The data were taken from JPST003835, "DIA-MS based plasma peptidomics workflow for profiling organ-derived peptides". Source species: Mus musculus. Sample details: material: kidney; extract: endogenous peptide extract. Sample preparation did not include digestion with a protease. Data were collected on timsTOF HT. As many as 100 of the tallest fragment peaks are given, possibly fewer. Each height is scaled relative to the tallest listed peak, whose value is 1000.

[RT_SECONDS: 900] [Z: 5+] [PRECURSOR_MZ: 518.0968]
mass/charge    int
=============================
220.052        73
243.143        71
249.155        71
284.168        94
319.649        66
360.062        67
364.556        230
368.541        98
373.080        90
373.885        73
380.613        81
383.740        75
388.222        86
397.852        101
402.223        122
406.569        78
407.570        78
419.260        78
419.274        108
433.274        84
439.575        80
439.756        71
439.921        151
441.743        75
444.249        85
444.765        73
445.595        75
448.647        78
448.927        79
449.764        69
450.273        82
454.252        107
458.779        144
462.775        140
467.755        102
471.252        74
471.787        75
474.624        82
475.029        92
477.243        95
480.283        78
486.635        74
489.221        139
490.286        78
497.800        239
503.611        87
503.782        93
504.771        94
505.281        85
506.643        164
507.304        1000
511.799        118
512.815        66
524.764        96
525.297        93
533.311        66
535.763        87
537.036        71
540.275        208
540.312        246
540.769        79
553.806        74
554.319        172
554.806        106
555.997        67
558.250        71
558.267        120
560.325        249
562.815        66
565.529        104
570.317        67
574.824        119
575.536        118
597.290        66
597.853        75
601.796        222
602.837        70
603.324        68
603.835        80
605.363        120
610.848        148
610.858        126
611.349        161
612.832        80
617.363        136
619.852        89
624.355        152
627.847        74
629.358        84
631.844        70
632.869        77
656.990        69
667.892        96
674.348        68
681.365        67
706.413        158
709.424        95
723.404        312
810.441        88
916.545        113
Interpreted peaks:
507.30,y10++
723.40,b13++
554.32,b10++
611.35,b11++ 13C
706.41,y7
439.92,b12+++
610.85,b11++
458.78,y9++
605.36,y6
916.55,y9
504.77,b9++
525.30,b14+++
433.27,y4
407.57,b11+++
480.28,internal PPLTA
449.76,y9-H2O++
562.82,y11-NH3++
Best hit: TPVTGHKRMVIPQQPPLTATKKSA
How sure: 0.90
Other contenders: nothing close
Modifications: none; Elemental formula: C114H196N34O32S; Calculated mass: 2585.4476 Da; Precursor mass error: +0.0 ppm; Share of listed intensity explained: 27%; Bond coverage: 10 of 23; Observed mass: 2585.448 Da; Order taken from the database: T1-M9, P16-L17, A19-T20, K21-A24